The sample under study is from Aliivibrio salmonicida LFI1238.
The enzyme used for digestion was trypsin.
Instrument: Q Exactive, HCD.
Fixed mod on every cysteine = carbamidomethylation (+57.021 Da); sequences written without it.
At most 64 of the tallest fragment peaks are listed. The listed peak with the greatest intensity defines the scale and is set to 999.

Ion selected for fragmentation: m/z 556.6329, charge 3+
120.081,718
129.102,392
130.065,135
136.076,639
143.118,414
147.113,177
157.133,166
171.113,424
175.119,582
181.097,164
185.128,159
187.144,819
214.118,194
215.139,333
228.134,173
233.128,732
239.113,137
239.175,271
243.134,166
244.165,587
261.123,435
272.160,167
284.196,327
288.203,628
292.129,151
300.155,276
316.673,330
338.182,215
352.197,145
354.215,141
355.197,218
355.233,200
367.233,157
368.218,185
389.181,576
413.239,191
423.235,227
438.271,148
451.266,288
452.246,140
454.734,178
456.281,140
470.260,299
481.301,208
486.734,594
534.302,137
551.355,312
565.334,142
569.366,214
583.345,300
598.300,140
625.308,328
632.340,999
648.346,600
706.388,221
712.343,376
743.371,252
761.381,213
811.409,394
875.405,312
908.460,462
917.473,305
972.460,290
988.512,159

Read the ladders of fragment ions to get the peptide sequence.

A precursor at m/z 556.6329 with charge 3+ means a neutral mass of 1666.877 Da.

In the y series, reading runs from the C-terminus and begins at water plus a proton (19.018):
y1 175.119: +156.101 = R
y2 338.182: +163.063 = Y
y3 451.266: +113.084 = L/I
y4 598.300: +147.034 = M(+15.99)
y5 712.343: +114.043 = N
y6 875.405: +163.062 = Y
y7 972.460: +97.055 = P
Intact peptide (MH+) less the final y ion: 695.42 = a stretch that the mass alone does not identify

b ions: N-terminus first, starting mass one proton (1.007):
b2 171.113: +170.106 = maybe A + V, or G + L/I; order not shown
b3 284.196: +113.083 = L/I
b4 413.239: +129.043 = E
b6 583.345: +170.106 = maybe A + V, or G + L/I; order not shown

Between the cleavages of b 583.345 and y 972.460, by the precursor mass: 113.09 = L/I

These singly charged ions give only part of the sequence: {170.106}LE{170.106}LPYNM(ox)LYR. Each L may be isoleucine.

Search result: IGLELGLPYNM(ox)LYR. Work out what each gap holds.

170.106: IG, 170.106 by calculation
170.106: LG, 170.106 by calculation
Calculated mass 1666.875 Da; observed 1666.877 Da.

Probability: 99%
Peak identities:
136.08: imm Y
648.35: y5-CH4SO
486.73: y7^2+
175.12: y1
908.46: y7-CH4SO
171.11: b2
143.12: a2
811.41: y6-CH4SO
712.34: y5
284.20: b3
875.41: y6
583.35: b6
972.46: y7
451.27: y3
300.16: internal GLE
338.18: y2
413.24: b4
454.73: y7-CH4SO^2+
565.33: b6-H2O
598.30: y4
534.30: y4-CH4SO
Further peaks fit a co-eluting peptide: TLGILAIAGVEPYQPK/3 at m/z 557.32, with y1 147.11, b2 215.14, y2 244.17, b3 272.16, b6 569.37, y5 632.34, y6 761.38, y8 917.47, y9 988.51